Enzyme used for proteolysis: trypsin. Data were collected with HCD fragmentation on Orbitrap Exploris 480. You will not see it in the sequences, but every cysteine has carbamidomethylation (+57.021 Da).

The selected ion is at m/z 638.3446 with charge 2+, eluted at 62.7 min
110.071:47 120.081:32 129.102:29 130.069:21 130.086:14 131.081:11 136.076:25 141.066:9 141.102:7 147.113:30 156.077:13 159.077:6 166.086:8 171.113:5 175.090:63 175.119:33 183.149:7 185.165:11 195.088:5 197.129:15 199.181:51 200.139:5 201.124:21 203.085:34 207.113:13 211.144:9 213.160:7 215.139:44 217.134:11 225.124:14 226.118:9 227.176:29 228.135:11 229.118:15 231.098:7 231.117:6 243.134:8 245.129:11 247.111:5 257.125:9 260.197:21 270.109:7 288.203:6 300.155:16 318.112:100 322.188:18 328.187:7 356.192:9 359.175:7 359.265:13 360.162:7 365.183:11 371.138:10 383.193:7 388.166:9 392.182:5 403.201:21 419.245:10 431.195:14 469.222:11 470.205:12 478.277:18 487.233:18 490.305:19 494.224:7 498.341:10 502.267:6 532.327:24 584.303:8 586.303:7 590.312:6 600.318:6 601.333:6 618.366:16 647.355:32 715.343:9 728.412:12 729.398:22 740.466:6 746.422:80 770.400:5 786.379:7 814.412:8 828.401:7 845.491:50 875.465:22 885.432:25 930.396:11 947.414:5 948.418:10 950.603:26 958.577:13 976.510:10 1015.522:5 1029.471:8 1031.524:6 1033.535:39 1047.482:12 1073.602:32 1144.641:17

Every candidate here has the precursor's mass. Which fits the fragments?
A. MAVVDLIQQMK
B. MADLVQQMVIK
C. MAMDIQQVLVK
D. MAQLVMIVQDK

The answer is MADLVQQMVIK, option B.

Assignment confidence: near certain
Interpreted peaks:
129.102	y1-H2O+
130.086	y1-NH3+
147.113	y1+
175.090	a2+
203.085	b2+
260.197	y2+
300.155	internal-ADL
318.112	b3+
328.187	internal-DLV
356.192	internal-VQQ
359.175	internal-QMV
359.265	y3+
388.166	internal-QQM
403.201	a4+
431.195	b4+
487.233	internal-VQQM
490.305	y4+
601.333	y5-NH3+
618.366	y5+
729.398	y6-NH3+
746.422	y6+
786.379	b7+
845.491	y7+
958.577	y8+
1073.602	y9+
1144.641	y10+